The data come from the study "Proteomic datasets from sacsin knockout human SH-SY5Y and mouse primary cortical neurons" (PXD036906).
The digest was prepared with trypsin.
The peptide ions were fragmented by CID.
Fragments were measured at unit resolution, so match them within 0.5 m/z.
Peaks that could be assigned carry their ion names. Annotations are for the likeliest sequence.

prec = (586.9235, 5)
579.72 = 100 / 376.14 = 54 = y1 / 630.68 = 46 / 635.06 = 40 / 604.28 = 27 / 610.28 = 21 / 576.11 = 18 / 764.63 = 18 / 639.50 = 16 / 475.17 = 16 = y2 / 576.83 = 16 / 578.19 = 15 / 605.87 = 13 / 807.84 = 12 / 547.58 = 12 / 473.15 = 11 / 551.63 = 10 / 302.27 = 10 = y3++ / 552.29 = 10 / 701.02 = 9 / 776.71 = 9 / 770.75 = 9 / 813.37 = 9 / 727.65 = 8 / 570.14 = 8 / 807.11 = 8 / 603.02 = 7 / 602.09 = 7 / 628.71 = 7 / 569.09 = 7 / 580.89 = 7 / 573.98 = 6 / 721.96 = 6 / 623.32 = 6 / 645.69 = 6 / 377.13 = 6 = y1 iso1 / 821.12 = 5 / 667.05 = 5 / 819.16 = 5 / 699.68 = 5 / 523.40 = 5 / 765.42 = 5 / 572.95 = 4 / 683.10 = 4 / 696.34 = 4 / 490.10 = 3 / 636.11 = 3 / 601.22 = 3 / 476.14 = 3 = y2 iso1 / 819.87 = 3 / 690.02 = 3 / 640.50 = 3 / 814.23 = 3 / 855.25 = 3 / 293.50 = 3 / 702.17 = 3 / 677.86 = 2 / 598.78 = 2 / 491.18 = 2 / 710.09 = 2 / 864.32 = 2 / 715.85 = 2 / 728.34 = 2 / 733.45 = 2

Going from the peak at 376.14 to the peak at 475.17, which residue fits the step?
For a gap of 99.03, the match is valine (V), with residue mass 99.07.

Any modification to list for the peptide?
Yes, a TMT 6/10/11-plex tag on the N-terminus and a TMT 6/10/11-plex tag on K23.

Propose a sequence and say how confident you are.
(+229.16)-TVEEVLGHFGVNESTGLSLEQVK(+229.16)
Confidence: secure